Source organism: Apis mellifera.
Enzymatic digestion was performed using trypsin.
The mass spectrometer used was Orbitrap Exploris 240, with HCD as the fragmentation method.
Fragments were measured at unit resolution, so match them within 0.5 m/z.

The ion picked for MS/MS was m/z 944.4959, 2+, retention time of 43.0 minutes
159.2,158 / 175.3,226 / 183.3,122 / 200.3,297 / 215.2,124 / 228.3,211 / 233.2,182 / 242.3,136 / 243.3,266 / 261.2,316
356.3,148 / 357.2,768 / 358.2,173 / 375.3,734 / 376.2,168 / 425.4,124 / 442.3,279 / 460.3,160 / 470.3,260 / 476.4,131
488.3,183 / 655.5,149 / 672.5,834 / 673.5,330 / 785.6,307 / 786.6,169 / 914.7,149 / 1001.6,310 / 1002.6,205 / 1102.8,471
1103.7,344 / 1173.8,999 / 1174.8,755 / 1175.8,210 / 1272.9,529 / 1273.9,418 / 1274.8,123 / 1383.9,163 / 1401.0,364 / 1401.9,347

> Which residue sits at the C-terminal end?
It is arginine (R).

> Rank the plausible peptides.
#1 EMNIQVATSEIPVTSIR [high]

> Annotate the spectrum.
- 175.3: y1
- 476.4: y4
- 672.5: y6
- 785.6: y7
- 914.7: y8
- 1001.6: y9
- 1102.8: y10
- 1173.8: y11
- 1272.9: y12
- 1401.0: y13
- 261.2: b2
- 375.3: b3
- 488.3: b4
- 655.5: y6-NH3
- 1383.9: y13-NH3
- 243.3: b2-H2O
- 357.2: b3-H2O
- 470.3: b4-H2O
- 233.2: a2
- 460.3: a4
- 376.2: b3 isotope
- 673.5: y6 isotope
- 1002.6: y9 isotope
- 1174.8: y11 isotope
- 1273.9: y12 isotope
- 1401.9: y13 isotope

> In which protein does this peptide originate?
THO complex subunit 4 (LOC725396, A0A7M7LKK4), residues 167 to 183.

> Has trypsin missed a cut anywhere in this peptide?
There are none.

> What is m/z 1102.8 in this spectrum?
Ion y10 is the peak at m/z 1102.8: the last 10 residues (TSEIPVTSIR), charge 1+.

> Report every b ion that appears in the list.
b2, b3 and b4.